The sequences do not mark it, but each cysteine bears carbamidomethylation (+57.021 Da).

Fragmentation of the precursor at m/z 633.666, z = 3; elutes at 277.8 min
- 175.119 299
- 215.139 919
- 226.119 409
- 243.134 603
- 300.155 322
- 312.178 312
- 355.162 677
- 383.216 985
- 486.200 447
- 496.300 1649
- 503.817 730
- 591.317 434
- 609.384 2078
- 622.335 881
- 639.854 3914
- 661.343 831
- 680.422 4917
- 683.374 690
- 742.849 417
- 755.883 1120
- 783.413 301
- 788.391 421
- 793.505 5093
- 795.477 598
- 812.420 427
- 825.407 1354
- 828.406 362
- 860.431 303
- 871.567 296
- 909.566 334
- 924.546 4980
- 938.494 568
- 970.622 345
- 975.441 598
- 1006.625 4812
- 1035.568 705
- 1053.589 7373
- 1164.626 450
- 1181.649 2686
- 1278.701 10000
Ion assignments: 175.119 -> y1 +R; 312.178 -> y2 +H; 383.216 -> y3 +A; 496.300 -> y4 +L; 609.384 -> y5 +L; 680.422 -> y6 +A; 793.505 -> y7 +L; 924.546 -> y8 +M; 1053.589 -> y9 +E; 1181.649 -> y10 +Q; 1278.701 -> y11 +P; 639.854 -> y11(2+); 683.374 -> y12(2+) +S; 243.134 -> b2 +LE; 300.155 -> b3 +G; 975.441 -> b9; 1164.626 -> y10-17; 215.139 -> a2; 226.119 -> int. PQ; 355.162 -> int. PQE; 486.200 -> int. PQEM
Plausible peptides:
  LEGFSSPQEMLALLAHR (99%)
Elemental formula: C84H135N23O25S
Theoretical neutral mass: 1897.9720 Da
Share of listed intensity explained: 76%
Bond coverage: 14 of 16
Residues the ladder does not order: L1-E2, F4-S5

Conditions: Organisms in this study: Homo sapiens and Toxoplasma gondii RH. Sample details: strain: RH AP2XII-1 mAID / AP2XI-2 mAID; material: infected human foreskin fibroblast cells; genotype: AP2XII-1 and AP2XI-2 conditional double knockdown (auxin-inducible degron); treatment: indole-3-acetic acid (AP2 depletion); time: 48 h; medium: DMEM with 10% fetal bovine serum. Protease used: trypsin. Source instrument: Q Exactive HF.